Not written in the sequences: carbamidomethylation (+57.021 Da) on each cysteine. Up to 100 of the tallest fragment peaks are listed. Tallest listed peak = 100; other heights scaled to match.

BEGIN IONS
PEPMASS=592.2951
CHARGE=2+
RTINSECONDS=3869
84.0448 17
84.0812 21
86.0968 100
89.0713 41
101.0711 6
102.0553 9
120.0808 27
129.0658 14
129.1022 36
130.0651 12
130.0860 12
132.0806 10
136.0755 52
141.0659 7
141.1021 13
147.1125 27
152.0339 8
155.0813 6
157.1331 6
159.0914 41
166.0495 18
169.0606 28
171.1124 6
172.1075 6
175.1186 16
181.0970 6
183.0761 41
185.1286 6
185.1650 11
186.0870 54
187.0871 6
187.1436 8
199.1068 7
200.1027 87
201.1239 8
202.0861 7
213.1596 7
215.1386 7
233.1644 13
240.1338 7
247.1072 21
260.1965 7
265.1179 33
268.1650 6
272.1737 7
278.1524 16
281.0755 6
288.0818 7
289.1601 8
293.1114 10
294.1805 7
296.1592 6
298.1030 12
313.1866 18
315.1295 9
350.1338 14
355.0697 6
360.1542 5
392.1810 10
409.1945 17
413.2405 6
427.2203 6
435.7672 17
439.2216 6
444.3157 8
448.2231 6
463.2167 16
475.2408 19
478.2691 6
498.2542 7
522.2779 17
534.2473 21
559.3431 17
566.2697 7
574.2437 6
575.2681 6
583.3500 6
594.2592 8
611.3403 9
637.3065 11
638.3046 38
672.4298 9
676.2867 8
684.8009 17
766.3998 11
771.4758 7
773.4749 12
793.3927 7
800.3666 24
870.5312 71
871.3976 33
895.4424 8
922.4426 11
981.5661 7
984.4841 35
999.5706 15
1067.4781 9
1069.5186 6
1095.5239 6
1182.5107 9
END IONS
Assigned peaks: Q-17 immonium = 84.0448, K-17 immonium = 84.0812, L/I immonium = 86.0968, Q immonium = 101.0711, y1-18 = 129.1022, y1-17 = 130.0860, Y immonium = 136.0755, y1 = 147.1125, a2 = 172.1075, b2-17 = 183.0761, b2 = 200.1027, y2 = 278.1524, b3-17 = 296.1592, b3 = 313.1866, internal AYD = 350.1338, internal YDL = 392.1810, y3 = 409.1945, internal LAYD = 463.2167, y4 = 522.2779, y5 = 637.3065, y6 = 800.3666, y7 = 871.3976, y8 = 984.4841, y9-17 = 1095.5239
First choice: AQLAYDLMMK - 0.99
Formula: C52H86N12O15S2
Calculated mass: 1182.5777 Da
Error: -1.7 ppm
Backbone bonds with an ion: 8 of 9
Residues whose order the peaks leave open: A1-Q2
Looks chimeric with: GQEPTIDALLK [z=2] - b2 = 186.0870, y2 = 260.1965, b3 = 315.1295, y4 = 444.3157, y5 = 559.3431, y6 = 672.4298, y7 = 773.4749, y8 = 870.5312, y9 = 999.5706

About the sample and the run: Origin (species): Segatella baroniae B14. Sample conditions: strain: B14; material: cells; medium: M2-B. Digestion: trypsin. The measurements used Q Exactive HF as the mass spectrometer and HCD for fragmentation.